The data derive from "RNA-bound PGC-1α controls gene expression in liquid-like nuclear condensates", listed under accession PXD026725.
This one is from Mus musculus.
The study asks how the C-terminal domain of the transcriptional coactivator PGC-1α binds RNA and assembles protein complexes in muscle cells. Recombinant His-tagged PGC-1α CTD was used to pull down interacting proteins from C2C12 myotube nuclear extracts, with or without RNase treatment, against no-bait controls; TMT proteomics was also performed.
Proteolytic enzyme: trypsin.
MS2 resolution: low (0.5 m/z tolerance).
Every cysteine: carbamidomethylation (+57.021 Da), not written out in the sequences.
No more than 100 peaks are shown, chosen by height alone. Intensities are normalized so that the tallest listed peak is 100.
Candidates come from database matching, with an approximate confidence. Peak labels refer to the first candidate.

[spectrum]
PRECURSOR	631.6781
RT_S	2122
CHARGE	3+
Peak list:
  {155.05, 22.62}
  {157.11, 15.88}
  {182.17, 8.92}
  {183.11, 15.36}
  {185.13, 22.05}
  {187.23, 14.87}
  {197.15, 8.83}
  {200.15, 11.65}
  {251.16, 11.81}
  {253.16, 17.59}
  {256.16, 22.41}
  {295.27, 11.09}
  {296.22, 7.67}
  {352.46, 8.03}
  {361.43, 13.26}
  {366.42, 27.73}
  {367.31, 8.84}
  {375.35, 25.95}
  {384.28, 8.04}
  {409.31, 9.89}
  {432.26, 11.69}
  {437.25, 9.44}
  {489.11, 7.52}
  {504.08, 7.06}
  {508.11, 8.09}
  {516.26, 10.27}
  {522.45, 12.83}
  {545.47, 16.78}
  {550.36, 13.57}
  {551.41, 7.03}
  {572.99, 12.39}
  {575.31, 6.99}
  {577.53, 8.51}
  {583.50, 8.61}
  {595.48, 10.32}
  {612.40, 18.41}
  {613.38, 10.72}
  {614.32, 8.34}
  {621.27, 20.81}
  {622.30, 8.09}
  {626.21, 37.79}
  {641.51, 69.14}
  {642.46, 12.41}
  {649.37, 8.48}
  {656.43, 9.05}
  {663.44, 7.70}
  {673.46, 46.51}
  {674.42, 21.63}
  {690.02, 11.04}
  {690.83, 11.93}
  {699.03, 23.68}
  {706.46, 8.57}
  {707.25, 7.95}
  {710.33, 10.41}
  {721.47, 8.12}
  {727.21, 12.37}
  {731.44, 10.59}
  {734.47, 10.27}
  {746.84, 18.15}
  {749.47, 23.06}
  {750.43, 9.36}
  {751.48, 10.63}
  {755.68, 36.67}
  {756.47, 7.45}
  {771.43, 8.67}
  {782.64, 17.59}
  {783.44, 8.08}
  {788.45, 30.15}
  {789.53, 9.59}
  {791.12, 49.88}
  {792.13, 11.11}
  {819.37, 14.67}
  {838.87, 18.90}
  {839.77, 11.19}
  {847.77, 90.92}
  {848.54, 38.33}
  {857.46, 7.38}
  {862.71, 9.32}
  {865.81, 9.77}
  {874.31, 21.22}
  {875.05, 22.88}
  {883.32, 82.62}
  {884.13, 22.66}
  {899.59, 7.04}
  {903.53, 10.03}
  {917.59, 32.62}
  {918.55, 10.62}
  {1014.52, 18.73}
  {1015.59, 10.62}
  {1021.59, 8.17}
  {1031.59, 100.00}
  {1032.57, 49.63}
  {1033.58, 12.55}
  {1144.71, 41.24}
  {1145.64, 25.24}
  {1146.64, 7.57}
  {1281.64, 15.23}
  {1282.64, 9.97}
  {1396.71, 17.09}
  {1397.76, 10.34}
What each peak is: {"182.17": "b2-H2O", "200.15": "b2", "295.27": "b3-H2O", "375.35": "b7^2", "384.28": "b4", "432.26": "y3", "489.11": "b9^2", "504.08": "y12^3", "516.26": "y8^2", "545.47": "y4", "572.99": "y9^2", "612.40": "b6", "641.51": "y10^2", "656.43": "y5-NH3", "673.46": "y5", "674.42": "y5+i", "699.03": "y11^2", "721.47": "a7", "731.44": "b13^2 or b7-H2O", "749.47": "b7", "750.43": "b7+i", "755.68": "y12^2", "771.43": "y6-NH3", "788.45": "y6", "789.53": "y6+i", "791.12": "y13^2", "847.77": "y14^2", "874.31": "b15^2 or y15-H2O^2", "883.32": "y15^2", "899.59": "y7-H2O", "917.59": "y7", "918.55": "y7+i", "1014.52": "y8-NH3", "1015.59": "y8-NH3+i", "1031.59": "y8", "1032.57": "y8+i", "1144.71": "y9", "1145.64": "y9+i", "1281.64": "y10", "1282.64": "y10+i", "1396.71": "y11", "1397.76": "y11+i"}
Candidates:
1. KALAIDHLNEDQLREK, 0.99
Error: +0.5 ppm; Protein match: Troponin T, cardiac muscle (Tnnt2, P50752); Location: 230-245; Measured neutral mass: 1892.012 Da